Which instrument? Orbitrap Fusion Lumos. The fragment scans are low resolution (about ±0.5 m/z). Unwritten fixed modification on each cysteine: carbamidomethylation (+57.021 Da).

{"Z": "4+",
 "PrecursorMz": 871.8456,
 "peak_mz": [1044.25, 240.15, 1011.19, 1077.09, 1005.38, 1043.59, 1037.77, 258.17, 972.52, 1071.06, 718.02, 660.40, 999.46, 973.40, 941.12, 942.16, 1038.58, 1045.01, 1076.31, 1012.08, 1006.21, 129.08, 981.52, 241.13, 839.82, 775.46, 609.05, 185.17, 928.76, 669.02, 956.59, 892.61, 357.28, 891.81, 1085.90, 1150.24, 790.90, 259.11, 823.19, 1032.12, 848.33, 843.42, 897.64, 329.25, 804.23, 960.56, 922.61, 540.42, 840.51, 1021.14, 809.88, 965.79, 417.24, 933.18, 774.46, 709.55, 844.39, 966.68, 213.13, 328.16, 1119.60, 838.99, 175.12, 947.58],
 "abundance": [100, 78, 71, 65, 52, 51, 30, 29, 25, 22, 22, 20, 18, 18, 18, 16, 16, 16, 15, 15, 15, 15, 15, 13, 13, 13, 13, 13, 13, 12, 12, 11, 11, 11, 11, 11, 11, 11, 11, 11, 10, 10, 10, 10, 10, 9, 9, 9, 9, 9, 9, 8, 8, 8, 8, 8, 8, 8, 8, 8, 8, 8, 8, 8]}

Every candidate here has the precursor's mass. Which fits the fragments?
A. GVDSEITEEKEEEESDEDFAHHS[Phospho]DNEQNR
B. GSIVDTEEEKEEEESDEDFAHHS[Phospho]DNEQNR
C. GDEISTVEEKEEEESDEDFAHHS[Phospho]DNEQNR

Answer B: GSIVDTEEEKEEEESDEDFAHHS[Phospho]DNEQNR.

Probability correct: 99%
Annotation: y1 (175.12); b3-H2O (240.15); b3 (258.17); a4 (329.25); b4 (357.28); y3 (417.24); y8^2+ (540.42); y5 (660.40); y11-H3PO4^2+ (669.02); y11^2+ (718.02); y6 or y12^2+ (775.46); y13^2+ (839.82); y14-H3PO4^2+ or b22^3+ (848.33); y14^2+ (897.64); y15^2+ (941.12); y16-H3PO4^2+ (956.59); b9 (960.56); y8-H3PO4 (981.52); y16^2+ or y24^3+ (1005.38); y17-H3PO4^2+ (1021.14); y25^3+ (1043.59); y19-H3PO4^2+ (1150.24)